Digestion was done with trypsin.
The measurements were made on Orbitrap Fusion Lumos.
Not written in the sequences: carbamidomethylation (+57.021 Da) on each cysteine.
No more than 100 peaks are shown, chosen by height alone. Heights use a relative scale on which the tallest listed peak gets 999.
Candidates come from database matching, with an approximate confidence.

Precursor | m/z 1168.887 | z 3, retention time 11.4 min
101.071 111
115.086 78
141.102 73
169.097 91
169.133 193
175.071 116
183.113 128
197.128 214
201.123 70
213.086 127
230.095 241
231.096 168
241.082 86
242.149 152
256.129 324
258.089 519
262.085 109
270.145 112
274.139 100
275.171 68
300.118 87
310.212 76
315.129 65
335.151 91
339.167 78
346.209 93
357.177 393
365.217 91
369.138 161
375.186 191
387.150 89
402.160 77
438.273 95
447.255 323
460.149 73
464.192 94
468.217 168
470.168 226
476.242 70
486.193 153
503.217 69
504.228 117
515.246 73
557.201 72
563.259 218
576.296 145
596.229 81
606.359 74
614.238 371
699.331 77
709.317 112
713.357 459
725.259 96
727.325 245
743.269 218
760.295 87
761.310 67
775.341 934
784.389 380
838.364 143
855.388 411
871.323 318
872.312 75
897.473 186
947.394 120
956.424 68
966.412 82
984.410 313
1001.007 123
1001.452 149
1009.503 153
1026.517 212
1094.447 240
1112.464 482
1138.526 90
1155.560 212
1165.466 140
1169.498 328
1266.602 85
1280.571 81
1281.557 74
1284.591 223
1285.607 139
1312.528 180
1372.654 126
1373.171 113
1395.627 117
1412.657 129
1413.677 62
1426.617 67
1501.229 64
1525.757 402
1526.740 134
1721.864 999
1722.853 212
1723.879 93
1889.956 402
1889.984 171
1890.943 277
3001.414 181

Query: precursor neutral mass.
From (m/z − 1.00728) × 3 we get 3503.639 Da.

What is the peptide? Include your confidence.
SSVTEPCPDSGEQLQPAPVLQEEELAHETAQK
Probability correct: 99%

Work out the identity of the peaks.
{"101.071": "imm Q", "175.071": "b(2)+", "256.129": "b(3)-H2O+", "274.139": "b(3)+", "275.171": "y(2)+", "300.118": "int. PDS", "310.212": "int. PVL", "315.129": "int. GEQ", "346.209": "y(3)+", "357.177": "y(6)++", "365.217": "int. PAPV", "369.138": "int. QEE-H2O", "375.186": "b(4)+", "387.150": "int. QEE", "402.160": "int. SGEQ", "438.273": "int. PVLQ", "447.255": "y(4)+", "460.149": "int. CPDS", "470.168": "int. PCPD", "504.228": "b(5)+", "557.201": "int. PCPDS", "576.296": "y(5)+", "606.359": "int. PAPVLQ", "614.238": "int. PDSGEQ", "713.357": "y(6)+", "761.310": "b(7)+", "784.389": "y(7)+", "897.473": "y(8)+", "1001.007": "y(18)-NH3++", "1009.503": "y(18)++", "1026.517": "y(9)+", "1138.526": "y(10)-NH3+", "1155.560": "y(10)+", "1266.602": "y(11)-H2O+", "1284.591": "y(11)+", "1372.654": "y(25)++", "1395.627": "y(12)-NH3+", "1412.657": "y(12)+", "1501.229": "y(27)++", "1525.757": "y(13)+", "1721.864": "y(15)+", "1889.956": "y(17)+", "3001.414": "y(27)+"}

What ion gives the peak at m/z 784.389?
The ion at m/z 784.389 is y(7)+, corresponding to the last 7 residues (AHETAQK), charge 1+.

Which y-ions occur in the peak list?
y2, y3, y4, y5, y6, y7, y8, y9, y10, y11, y12, y13, y15, y17, y18, y25 and y27.